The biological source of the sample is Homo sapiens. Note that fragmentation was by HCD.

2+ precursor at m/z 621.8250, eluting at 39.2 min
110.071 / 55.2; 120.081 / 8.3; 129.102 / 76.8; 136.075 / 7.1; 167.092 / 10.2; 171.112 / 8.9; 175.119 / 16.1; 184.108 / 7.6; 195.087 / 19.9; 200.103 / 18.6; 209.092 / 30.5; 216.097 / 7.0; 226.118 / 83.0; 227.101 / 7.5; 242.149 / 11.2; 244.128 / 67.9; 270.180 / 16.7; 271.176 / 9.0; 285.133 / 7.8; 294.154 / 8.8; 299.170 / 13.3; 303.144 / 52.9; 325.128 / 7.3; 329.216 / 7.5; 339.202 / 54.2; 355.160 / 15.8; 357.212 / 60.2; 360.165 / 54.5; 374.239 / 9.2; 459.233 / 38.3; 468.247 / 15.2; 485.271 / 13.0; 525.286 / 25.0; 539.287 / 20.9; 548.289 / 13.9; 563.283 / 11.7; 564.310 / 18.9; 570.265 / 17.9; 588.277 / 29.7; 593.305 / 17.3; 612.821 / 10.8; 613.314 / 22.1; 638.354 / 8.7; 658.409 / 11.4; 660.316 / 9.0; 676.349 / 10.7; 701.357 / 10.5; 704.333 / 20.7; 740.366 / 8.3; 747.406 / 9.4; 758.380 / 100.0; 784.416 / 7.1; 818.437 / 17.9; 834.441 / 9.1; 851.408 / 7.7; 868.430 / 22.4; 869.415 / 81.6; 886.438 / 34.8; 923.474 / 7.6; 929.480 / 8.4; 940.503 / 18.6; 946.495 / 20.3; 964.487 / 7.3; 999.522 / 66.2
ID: DKLQGIEVGHF (0.99)
Modifications: none
Calculated mass: 1241.6404 Da
Intensity explained: 72%
Bonds covered: 10 of 10
From protein: Probable inactive serine protease 37 (PRSS37, A4D1T9)
Taxon: Homo sapiens
Order not shown by the fragments: none
Fragment matches: {"y2": 303.144, "y3": 360.165, "y4": 459.233, "y5": 588.277, "y6": 701.357, "y7": 758.380, "y8": 886.438, "y9": 999.522, "y10++": 564.310, "b2": 244.128, "b3": 357.212, "b4": 485.271, "b7": 784.416, "b9": 940.503, "b10++": 539.287, "y2-H2O": 285.133, "y5-H2O": 570.265, "y7-H2O": 740.366, "y8-H2O": 868.430, "y8-NH3": 869.415, "b2-H2O": 226.118, "b2-NH3": 227.101, "b3-H2O": 339.202, "b4-NH3": 468.247, "b6-NH3": 638.354, "b9-NH3": 923.474, "a3": 329.216, "precursor-H2O++": 612.821, "precursor-NH3++": 613.314, "int GH-CO": 167.092, "int GI": 171.112, "int GH": 195.087, "int LQ": 242.149, "int VGH": 294.154, "int LQG": 299.170, "imm. H": 110.071, "imm. F": 120.081}